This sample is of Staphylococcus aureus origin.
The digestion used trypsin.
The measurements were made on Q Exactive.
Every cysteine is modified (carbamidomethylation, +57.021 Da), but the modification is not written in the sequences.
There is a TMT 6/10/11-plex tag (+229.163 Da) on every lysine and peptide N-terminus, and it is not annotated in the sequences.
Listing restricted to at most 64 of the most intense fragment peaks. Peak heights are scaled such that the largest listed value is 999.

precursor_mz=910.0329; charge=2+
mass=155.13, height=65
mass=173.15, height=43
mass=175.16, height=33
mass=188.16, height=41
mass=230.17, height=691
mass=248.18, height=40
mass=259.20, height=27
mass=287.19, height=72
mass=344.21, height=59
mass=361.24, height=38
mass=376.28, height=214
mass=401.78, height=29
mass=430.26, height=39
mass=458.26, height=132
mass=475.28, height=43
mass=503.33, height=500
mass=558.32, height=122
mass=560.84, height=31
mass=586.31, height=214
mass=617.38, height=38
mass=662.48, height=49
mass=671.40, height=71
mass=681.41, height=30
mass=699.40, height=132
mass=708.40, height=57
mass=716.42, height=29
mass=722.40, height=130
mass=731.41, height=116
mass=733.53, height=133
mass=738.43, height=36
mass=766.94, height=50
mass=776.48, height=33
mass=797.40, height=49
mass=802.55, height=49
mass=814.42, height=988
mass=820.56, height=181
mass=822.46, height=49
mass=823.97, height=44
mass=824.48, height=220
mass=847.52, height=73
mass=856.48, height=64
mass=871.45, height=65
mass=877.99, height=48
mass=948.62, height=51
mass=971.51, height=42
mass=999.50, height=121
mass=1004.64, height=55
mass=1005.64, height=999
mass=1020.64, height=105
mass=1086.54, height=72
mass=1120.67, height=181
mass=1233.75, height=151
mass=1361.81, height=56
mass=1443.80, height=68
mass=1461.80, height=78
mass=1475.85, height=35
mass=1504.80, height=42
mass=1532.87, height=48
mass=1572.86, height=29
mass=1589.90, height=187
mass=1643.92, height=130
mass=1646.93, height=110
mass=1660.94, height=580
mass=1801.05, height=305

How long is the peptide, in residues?
Number of residues: 11.

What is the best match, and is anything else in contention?
GGNQLDGQSKK
ID confidence: 99%

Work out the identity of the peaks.
376.28: y1 +K
733.53: y2 +K
820.56: y3 +S
948.62: y4 +Q
1005.64: y5 +G
503.33: y5^2
1120.67: y6 +D
560.84: y6^2
1233.75: y7 +L
617.38: y7^2
1361.81: y8 +Q
681.41: y8^2
1475.85: y9 +N
738.43: y9^2
1532.87: y10 +G
766.94: y10^2
287.19: b1 +G
344.21: b2 +G
458.26: b3 +N
586.31: b4 +Q
699.40: b5 +L
814.42: b6 +D
871.45: b7 +G
999.50: b8 +Q
1086.54: b9 +S
1443.80: b10 +K
722.40: b10^2
802.55: y3-H2O
797.40: b6-NH3
259.20: a1
430.26: a3
558.32: a4
671.40: a5
971.51: a8
230.17: intact tag

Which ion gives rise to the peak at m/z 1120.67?
m/z 1120.67 is assigned as y6, that is, the last 6 residues (DGQSKK), charge 1+.

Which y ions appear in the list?
y1, y2, y3, y4, y5, y6, y7, y8, y9 and y10.

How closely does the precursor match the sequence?
Compared with the calculated m/z (910.0357), the error amounts to -3.0 ppm.